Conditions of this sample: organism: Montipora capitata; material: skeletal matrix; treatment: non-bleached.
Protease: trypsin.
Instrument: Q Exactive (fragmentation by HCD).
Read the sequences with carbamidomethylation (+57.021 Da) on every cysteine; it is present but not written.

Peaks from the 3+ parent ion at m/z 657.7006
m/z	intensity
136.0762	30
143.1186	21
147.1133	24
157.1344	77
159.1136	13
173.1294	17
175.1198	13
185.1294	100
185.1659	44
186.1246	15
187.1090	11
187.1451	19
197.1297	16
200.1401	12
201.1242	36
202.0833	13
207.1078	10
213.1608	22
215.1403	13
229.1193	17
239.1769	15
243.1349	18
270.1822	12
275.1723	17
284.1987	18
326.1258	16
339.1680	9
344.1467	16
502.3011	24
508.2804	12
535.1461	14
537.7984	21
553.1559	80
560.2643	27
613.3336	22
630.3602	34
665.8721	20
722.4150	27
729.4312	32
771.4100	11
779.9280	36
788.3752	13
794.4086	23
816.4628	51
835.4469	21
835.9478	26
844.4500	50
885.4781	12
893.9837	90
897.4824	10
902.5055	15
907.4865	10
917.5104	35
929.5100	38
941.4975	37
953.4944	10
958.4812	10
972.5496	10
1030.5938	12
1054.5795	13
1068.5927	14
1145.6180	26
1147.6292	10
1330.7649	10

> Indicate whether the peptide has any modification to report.
No modifications to list.

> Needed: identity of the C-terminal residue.
Lysine [K].

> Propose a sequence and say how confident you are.
#1 LAVEDLGKDLTSVQNLQK (99%)

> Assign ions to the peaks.
y1+ at 147.1133; a2+ at 157.1344; int SV-CO at 159.1136; b2+ at 185.1294; int GK at 186.1246; int SV at 187.1090; int LT-CO at 187.1451; int LT-H2O at 197.1297; int VE-CO at 201.1242; int LT at 215.1403; int VE at 229.1193; y2+ at 275.1723; b3+ at 284.1987; int VED at 344.1467; y4+ at 502.3011; y5-NH3+ at 613.3336; y5+ at 630.3602; y12++ at 665.8721; y13++ at 722.4150; y6+ at 729.4312; y14-NH3++ at 771.4100; y14++ at 779.9280; y7+ at 816.4628; y15-H2O++ at 835.4469; y15-H2O++ M+1 at 835.9478; y15++ at 844.4500; y16-NH3++ at 885.4781; y16++ at 893.9837; y8+ at 917.5104; y17++ at 929.5100; b9+ at 941.4975; y9+ at 1030.5938; b10+ at 1054.5795; y10+ at 1145.6180